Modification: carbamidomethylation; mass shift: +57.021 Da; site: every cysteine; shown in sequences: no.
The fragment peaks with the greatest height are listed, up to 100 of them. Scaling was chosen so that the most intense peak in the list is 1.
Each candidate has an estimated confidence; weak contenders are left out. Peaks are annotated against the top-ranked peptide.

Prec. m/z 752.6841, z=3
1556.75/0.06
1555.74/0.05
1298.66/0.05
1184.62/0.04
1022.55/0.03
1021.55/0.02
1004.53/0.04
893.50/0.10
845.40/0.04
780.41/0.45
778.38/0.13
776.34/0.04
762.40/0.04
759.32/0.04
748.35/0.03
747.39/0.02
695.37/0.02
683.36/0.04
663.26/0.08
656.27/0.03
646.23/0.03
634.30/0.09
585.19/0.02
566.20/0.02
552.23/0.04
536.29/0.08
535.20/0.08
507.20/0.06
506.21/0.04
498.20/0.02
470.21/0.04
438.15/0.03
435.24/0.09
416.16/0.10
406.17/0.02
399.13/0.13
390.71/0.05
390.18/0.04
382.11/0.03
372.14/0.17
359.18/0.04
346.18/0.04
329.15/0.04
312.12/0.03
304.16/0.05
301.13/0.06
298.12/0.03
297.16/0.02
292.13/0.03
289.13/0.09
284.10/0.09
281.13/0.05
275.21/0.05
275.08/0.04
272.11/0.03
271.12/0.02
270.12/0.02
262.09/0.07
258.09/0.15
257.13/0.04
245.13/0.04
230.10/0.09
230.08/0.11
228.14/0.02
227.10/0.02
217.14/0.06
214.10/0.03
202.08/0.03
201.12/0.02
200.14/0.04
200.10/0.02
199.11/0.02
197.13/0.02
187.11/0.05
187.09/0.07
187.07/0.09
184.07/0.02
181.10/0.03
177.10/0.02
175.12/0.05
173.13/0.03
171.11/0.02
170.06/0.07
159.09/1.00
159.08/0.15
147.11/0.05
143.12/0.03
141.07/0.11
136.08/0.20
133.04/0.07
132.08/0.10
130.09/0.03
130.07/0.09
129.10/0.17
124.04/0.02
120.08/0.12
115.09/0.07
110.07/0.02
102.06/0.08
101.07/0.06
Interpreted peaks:
y1: 147.11
y2: 275.21
y3: 435.24
y4: 536.29
y5: 683.36
y6: 780.41
y6^2+: 390.71
y7: 893.50
y8: 1021.55
y9: 1184.62
y10: 1298.66
y12: 1555.74
y12^2+: 778.38
b2: 187.07
y1-H2O: 129.10
y1-NH3: 130.09
y6-H2O: 762.40
y8-NH3: 1004.53
b5-NH3: 585.19
a2: 159.08
VP internal: 197.13
ND-CO internal: 202.08
PF-CO internal: 217.14
ND internal: 230.08
PC-CO internal: 230.10
PF internal: 245.13
PC internal: 258.09
TC internal: 262.09
CN internal: 275.08
CK internal: 289.13
YQ internal: 292.13
WN internal: 301.13
NDV internal: 329.15
PFT internal: 346.18
PCN internal: 372.14
TCK internal: 390.18
NYQ internal: 406.17
WND internal: 416.16
CNY internal: 438.15
PFTC internal: 506.21
PCNY internal: 535.20
CNYQ internal: 566.20
PFTCK internal: 634.30
PCNYQ internal: 663.26
PCNYQL internal: 776.34
imm(Q): 101.07
imm(E): 102.06
imm(F): 120.08
imm(C(cam)): 133.04
imm(Y): 136.08
imm(W): 159.09
y8 iso1: 1022.55
y12 iso1: 1556.75
Proposed peptide: GEWNDVPCNYQLPFTCKK
Match confidence: very high, 99%
Modified residues: only the fixed ones; Molecular formula: C100H146N26O30S2; Mass error: +7.3 ppm; Intensity explained: 72%; Cleavages seen: 12 of 17; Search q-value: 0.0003; Measured neutral mass: 2255.030 Da; Order not fixed by the main ion series: G1-E2, W3-V6, P7-C8

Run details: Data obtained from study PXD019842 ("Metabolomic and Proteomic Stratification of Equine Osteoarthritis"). Species: Equus caballus. The sample: material: synovial fluid; extract: native (no depletion). Protease for the digest: trypsin. What were the spectra measured on? Q Exactive.